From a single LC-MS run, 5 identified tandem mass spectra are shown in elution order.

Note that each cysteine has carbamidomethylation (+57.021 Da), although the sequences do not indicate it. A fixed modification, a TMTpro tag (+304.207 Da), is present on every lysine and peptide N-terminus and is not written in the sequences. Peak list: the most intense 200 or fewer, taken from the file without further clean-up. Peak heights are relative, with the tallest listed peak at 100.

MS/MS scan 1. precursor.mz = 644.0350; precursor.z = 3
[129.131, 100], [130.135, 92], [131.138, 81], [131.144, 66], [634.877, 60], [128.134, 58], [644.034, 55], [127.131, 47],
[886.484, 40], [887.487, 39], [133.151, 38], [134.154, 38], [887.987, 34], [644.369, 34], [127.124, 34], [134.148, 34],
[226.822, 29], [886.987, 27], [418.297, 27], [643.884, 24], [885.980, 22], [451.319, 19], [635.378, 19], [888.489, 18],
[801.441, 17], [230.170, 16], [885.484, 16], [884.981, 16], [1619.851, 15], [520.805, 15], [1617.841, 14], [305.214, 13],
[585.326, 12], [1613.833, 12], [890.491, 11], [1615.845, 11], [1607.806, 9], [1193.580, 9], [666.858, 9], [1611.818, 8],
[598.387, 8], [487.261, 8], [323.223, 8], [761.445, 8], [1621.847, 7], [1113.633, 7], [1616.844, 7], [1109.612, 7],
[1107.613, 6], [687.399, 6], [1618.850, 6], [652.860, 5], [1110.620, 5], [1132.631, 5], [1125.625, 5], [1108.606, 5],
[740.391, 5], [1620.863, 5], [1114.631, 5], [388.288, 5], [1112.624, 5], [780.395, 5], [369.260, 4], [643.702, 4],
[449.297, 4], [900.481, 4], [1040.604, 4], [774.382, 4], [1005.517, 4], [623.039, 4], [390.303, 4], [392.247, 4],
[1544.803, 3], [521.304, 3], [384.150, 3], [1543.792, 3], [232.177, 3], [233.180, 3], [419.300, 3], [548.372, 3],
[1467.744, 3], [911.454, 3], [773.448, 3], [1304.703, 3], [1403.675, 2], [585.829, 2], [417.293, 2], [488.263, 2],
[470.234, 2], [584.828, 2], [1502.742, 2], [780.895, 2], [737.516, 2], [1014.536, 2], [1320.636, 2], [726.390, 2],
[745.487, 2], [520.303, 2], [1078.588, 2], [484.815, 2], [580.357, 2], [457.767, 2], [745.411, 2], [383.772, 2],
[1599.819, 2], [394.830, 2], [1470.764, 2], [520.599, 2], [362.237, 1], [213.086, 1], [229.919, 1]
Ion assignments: reporter at 127.12, reporter at 127.13, reporter at 128.13, reporter at 129.13, reporter at 130.14, reporter at 131.14, reporter at 131.14, reporter at 133.15, reporter at 134.15, reporter at 134.15, whole tag at 305.21, b1++ at 369.26, y1 at 451.32, b4++ at 520.81, b4++ iso1 at 521.30, b5++ at 585.33, b5++ iso1 at 585.83, y2 at 598.39, precursor+++ at 644.03, precursor+++ iso1 at 644.37, b6++ at 666.86, b1 at 737.52, b7++ at 740.39, y3 at 761.45, y4 at 890.49, y5 at 1005.52, b4 at 1040.60, y7 at 1193.58
Likeliest peptide: KGMDEYFK (confidence 99%)
Calculated mass: 1929.0852 Da; Precursor mass error: -1.0 ppm

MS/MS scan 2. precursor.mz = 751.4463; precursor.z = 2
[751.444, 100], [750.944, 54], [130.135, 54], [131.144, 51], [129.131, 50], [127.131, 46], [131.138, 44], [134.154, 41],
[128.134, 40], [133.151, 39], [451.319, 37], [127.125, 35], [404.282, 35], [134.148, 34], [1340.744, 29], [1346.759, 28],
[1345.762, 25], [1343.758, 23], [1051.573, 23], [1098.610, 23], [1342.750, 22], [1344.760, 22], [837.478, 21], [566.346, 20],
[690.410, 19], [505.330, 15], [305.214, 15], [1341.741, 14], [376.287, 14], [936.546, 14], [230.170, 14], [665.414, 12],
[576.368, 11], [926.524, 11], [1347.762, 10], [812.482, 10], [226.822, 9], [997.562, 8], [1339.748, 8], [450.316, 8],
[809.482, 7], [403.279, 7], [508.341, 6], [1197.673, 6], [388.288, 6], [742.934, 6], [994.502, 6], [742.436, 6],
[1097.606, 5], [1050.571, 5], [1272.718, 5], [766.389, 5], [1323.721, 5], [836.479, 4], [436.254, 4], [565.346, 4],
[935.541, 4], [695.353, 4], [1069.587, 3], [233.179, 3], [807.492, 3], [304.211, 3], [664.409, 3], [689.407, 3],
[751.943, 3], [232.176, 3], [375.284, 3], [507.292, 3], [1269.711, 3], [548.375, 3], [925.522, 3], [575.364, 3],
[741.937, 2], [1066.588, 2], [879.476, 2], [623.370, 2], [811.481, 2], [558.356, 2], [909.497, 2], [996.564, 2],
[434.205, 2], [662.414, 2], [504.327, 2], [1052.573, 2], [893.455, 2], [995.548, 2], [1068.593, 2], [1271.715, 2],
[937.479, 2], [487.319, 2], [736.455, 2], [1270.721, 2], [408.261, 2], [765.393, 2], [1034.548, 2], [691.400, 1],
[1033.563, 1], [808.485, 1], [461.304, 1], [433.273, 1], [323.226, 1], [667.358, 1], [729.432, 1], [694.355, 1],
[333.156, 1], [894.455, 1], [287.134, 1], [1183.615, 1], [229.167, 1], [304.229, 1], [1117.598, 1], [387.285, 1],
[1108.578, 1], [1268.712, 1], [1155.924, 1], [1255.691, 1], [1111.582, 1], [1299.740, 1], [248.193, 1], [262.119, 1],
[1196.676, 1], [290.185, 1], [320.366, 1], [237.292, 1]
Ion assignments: reporter at 127.13, reporter at 127.13, reporter at 128.13, reporter at 129.13, reporter at 130.14, reporter at 131.14, reporter at 131.14, reporter at 133.15, reporter at 134.15, reporter at 134.15, int(NF) at 262.12, int(TAN) at 287.13, whole tag at 305.21, int(ANF) at 333.16, a1 at 376.29, b1 at 404.28, int(TANF) at 434.21, y1 at 451.32, b2-H2O at 487.32, b2 at 505.33, a3 at 548.38, b3-H2O at 558.36, y2 at 566.35, b3 at 576.37, a4 at 662.41, y3 at 665.41, b4 at 690.41, precursor-H2O++ at 742.44, precursor-NH3++ at 742.93, precursor++ at 751.44, precursor++ iso1 at 751.94, a5 at 809.48, y4 at 812.48, b5 at 837.48, y5-NH3 at 909.50, y5 at 926.52, b6 at 936.55, y6 at 997.56, b7-H2O at 1033.56, b7-NH3 at 1034.55, b7 at 1051.57, b7 iso1 at 1052.57, y7 at 1098.61
Likeliest peptide: VTANFVDK (confidence 99%)
Calculated mass: 1500.8797 Da; Precursor mass error: -1.1 ppm
Probable second peptide in the scan: MAGMAIDGK, charge 2, m/z 751.42; its peaks: b2 at 507.29, y2 at 508.34, y3 at 623.37, b4 at 695.35, y4 at 736.46, b5 at 766.39, y5 at 807.49, b6 at 879.48, b7 at 994.50, y7 at 995.55, y8 at 1066.59

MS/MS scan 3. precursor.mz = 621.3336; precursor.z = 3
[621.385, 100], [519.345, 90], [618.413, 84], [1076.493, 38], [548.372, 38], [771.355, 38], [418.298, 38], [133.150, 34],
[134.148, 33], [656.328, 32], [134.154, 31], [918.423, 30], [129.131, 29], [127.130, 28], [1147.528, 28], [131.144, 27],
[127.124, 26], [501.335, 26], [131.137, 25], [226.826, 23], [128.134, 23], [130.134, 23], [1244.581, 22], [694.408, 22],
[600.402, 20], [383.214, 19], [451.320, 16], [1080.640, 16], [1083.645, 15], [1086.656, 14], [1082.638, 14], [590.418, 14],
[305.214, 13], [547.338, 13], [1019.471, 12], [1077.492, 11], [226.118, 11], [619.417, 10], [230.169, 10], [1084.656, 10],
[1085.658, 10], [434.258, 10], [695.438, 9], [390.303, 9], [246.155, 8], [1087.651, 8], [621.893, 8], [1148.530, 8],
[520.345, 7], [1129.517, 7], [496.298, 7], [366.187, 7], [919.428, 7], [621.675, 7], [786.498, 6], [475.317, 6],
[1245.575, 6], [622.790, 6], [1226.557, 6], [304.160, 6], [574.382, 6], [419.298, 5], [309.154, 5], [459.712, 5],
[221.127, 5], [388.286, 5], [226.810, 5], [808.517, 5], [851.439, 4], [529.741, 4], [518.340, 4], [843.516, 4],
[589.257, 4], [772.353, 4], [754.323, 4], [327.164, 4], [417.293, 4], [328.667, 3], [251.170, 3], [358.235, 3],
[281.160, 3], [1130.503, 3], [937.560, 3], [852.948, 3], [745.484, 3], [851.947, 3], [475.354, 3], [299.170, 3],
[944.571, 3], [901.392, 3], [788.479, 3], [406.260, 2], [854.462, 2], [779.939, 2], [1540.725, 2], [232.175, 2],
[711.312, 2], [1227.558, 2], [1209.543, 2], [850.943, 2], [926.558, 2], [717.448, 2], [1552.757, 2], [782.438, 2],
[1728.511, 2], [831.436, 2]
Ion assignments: reporter at 127.12, reporter at 127.13, reporter at 128.13, reporter at 129.13, reporter at 130.13, reporter at 131.14, reporter at 131.14, reporter at 133.15, reporter at 134.15, reporter at 134.15, int(PAG) at 226.12, y2 at 246.16, whole tag at 305.21, int(PAGT) at 327.16, y5++ at 328.67, y3-NH3 at 366.19, y3 at 383.21, a1 at 390.30, b1 at 418.30, b1 iso1 at 419.30, y7++ at 459.71, y4 at 496.30, b2-H2O at 501.34, b2 at 519.35, b2 iso1 at 520.35, y9-H2O++ at 529.74, int(PAGTFD) at 589.26, a3 at 590.42, b3-H2O at 600.40, b3 at 618.41, b3 iso1 at 619.42, y5 at 656.33, y6-NH3 at 754.32, y6 at 771.36, y6 iso1 at 772.35, b5 at 786.50, b6 at 843.52, y7-NH3 at 901.39, y7 at 918.42, y7 iso1 at 919.43, b7-H2O at 926.56, b7 at 944.57, y8 at 1019.47, y9 at 1076.49, y9 iso1 at 1077.49, y10-H2O at 1129.52, y10-NH3 at 1130.50, y10 at 1147.53, y10 iso1 at 1148.53, y11 at 1244.58, y11 iso1 at 1245.58
Likeliest peptide: ITVPAGTFDCIHAR (confidence 99%)
Calculated mass: 1860.9841 Da; Precursor mass error: -2.7 ppm

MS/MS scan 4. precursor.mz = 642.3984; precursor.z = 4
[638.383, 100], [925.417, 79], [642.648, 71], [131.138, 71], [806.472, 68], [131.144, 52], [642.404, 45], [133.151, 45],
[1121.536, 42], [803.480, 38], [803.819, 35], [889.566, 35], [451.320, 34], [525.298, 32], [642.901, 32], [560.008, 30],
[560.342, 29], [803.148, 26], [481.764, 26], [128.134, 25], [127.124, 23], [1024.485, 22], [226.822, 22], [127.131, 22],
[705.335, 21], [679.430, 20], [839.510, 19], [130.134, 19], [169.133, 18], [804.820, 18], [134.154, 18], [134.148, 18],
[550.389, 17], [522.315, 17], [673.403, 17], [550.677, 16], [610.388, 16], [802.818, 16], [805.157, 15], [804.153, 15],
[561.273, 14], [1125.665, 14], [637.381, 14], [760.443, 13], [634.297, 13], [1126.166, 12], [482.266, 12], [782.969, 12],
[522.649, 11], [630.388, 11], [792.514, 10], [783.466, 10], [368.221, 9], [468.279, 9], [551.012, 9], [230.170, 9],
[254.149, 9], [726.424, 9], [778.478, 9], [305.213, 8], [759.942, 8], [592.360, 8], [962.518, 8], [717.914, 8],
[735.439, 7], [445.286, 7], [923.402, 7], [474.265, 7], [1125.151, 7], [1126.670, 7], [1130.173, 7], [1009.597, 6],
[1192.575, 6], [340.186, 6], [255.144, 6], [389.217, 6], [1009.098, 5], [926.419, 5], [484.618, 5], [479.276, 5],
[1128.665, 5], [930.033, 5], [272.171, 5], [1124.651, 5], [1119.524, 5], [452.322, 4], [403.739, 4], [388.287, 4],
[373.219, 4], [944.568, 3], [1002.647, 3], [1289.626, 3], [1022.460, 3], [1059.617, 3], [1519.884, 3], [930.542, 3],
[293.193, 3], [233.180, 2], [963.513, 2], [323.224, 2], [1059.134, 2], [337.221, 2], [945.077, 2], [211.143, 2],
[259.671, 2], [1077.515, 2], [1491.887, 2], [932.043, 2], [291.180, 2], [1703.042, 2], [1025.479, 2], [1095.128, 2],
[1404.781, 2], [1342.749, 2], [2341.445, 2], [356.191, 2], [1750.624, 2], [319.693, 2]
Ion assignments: reporter at 127.12, reporter at 127.13, reporter at 128.13, reporter at 130.13, reporter at 131.14, reporter at 131.14, reporter at 133.15, reporter at 134.15, reporter at 134.15, b2++ at 259.67, whole tag at 305.21, int(PLE) at 340.19, y5++ at 445.29, y1 at 451.32, y1 iso1 at 452.32, b6++ at 481.76, b6++ iso1 at 482.27, b8+++ at 484.62, b9+++ at 522.32, b9+++ iso1 at 522.65, y2 at 550.39, b10+++ at 560.01, b10+++ iso1 at 560.34, b11+++ at 592.36, y3 at 679.43, b8-NH3++ at 717.91, b8++ at 726.42, b9++ at 782.97, b9++ iso1 at 783.47, y4 at 792.51, b10++ at 839.51, y5 at 889.57, b12++ at 944.57, b12++ iso1 at 945.08, b6 at 962.52, b6 iso1 at 963.51, y6 at 1002.65, b13++ at 1009.10, b13++ iso1 at 1009.60, y10-NH3 at 1703.04
Likeliest peptide: GRVTEDGKILPLEVK (confidence 99%)
Calculated mass: 2565.5676 Da; Precursor mass error: -1.2 ppm
Probable second peptide in the scan: YGLPAPVGYACTTPR, charge 3, m/z 643.01; its peaks: y2 at 272.17, y3 at 373.22, y4 at 474.27, b2 at 525.30, y5 at 634.30, b3 at 638.38, y6 at 705.34, b4 at 735.44, b5 at 806.47, y8 at 925.42, y9 at 1024.49, b8 at 1059.62, y10 at 1121.54, y11 at 1192.58, y12 at 1289.63

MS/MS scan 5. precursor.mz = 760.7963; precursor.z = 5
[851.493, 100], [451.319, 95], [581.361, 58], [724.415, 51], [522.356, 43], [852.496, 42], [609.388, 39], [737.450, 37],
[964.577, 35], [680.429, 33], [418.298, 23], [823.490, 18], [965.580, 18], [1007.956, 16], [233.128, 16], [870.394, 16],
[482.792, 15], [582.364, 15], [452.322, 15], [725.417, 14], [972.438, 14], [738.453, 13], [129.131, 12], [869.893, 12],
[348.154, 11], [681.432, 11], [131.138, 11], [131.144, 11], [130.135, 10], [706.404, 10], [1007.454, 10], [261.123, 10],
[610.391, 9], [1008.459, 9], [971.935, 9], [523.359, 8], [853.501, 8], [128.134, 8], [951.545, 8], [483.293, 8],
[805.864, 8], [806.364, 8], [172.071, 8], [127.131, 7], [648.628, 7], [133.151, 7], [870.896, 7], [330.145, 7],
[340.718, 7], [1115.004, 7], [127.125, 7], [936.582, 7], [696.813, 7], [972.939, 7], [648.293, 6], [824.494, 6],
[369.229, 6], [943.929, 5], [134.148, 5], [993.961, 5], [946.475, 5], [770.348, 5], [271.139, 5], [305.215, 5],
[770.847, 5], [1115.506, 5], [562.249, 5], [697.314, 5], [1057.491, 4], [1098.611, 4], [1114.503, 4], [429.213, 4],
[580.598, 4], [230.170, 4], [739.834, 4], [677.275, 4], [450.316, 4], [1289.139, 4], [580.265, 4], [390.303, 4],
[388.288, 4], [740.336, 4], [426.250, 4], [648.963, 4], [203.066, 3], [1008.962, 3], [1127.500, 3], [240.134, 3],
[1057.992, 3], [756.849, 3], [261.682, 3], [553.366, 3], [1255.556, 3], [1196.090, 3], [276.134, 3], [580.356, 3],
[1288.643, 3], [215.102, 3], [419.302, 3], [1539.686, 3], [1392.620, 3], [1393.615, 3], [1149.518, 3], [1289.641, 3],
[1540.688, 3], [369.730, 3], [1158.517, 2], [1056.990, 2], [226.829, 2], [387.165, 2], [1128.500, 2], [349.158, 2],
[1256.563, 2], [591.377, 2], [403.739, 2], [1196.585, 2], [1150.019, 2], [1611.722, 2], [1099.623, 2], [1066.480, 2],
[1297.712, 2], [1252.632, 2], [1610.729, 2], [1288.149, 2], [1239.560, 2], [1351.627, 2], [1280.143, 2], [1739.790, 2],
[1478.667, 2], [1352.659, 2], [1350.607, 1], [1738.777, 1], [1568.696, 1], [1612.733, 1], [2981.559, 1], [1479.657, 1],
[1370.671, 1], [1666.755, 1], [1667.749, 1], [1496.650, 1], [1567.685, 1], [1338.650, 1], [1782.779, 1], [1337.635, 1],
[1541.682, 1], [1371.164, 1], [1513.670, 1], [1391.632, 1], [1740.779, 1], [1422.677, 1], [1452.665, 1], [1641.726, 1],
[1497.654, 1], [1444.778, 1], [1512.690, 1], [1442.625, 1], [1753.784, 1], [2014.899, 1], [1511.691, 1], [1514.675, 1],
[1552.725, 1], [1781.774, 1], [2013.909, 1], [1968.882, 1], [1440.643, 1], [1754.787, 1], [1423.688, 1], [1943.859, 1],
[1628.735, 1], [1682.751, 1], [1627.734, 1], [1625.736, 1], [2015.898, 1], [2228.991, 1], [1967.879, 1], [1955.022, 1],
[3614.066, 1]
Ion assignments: reporter at 127.13, reporter at 127.13, reporter at 128.13, reporter at 129.13, reporter at 130.14, reporter at 131.14, reporter at 131.14, reporter at 133.15, reporter at 134.15, int(GN) at 172.07, int(DS) at 203.07, int(VD) at 215.10, int(PY-CO) at 233.13, int(PY) at 261.12, y2++ at 261.68, int(VGN) at 271.14, int(QF) at 276.13, whole tag at 305.22, int(PYS-H2O) at 330.15, int(PYS) at 348.15, int(PYS) iso1 at 349.16, a1 at 390.30, b1 at 418.30, b1 iso1 at 419.30, y1 at 451.32, y1 iso1 at 452.32, y2 at 522.36, y2 iso1 at 523.36, a2 at 553.37, int(PYSVD) at 562.25, b2 at 581.36, b2 iso1 at 582.36, y3-H2O at 591.38, y3 at 609.39, y3 iso1 at 610.39, int(PYSVDD) at 677.28, b3 at 680.43, b3 iso1 at 681.43, y4-H2O at 706.40, y4 at 724.42, y4 iso1 at 725.42, b4 at 737.45, b4 iso1 at 738.45, y5 at 823.49, y5 iso1 at 824.49, b5 at 851.49, b5 iso1 at 852.50, b5 iso2 at 853.50, a6 at 936.58, y7 at 951.55, b6 at 964.58, b6 iso1 at 965.58, y8 at 1098.61, y8 iso1 at 1099.62, y10 at 1297.71, y11 at 1444.78
Likeliest peptide: LYVGNLPYSVDDEALHQHFAQFGAVDSAK (confidence 99%)
Calculated mass: 3798.9503 Da; Precursor mass error: -1.4 ppm

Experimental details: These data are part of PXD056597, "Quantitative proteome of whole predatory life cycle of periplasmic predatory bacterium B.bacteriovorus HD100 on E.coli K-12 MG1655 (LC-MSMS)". Sample species: Bdellovibrio bacteriovorus HD100. Proteins were digested with trypsin. Recorded on Orbitrap Fusion Lumos.